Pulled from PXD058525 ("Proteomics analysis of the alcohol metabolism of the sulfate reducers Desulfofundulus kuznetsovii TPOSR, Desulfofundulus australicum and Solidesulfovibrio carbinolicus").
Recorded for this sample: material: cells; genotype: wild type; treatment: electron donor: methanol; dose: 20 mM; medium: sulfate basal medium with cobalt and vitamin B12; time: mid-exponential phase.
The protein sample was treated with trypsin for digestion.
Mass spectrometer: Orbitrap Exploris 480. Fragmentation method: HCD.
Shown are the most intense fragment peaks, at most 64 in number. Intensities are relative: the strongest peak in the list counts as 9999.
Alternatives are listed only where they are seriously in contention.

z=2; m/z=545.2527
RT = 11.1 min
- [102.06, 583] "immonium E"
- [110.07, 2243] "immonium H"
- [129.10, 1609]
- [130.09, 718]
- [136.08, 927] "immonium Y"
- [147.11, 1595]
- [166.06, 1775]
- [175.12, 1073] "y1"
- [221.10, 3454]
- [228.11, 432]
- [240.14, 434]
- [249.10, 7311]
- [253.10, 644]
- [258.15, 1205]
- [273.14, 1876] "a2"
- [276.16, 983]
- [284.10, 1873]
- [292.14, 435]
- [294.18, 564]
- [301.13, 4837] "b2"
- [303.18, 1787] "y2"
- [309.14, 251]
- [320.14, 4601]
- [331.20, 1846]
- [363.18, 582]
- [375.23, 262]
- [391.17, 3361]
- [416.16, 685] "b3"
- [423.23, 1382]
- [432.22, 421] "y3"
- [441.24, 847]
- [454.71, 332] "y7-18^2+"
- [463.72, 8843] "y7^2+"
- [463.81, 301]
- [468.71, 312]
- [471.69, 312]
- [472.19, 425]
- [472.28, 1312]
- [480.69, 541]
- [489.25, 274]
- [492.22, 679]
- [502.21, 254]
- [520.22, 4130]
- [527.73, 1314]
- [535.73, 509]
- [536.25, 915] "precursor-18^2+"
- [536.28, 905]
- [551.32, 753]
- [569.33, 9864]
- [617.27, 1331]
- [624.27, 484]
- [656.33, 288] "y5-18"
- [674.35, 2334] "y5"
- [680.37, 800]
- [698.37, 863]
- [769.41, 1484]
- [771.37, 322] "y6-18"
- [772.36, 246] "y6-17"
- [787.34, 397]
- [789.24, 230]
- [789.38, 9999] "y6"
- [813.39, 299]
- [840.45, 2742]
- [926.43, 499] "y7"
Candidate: YHDELEQR (0.99)
PTMs: none | Monoisotopic mass: 1088.4887 Da | Mass error: +2.0 ppm | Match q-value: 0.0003 | Protein: histidine kinase (C3Y92_10030, A0A4P6HKR5) | Residues: 293-300 | Measured neutral mass: 1088.491 Da | Residues the ladder does not order: E4-L5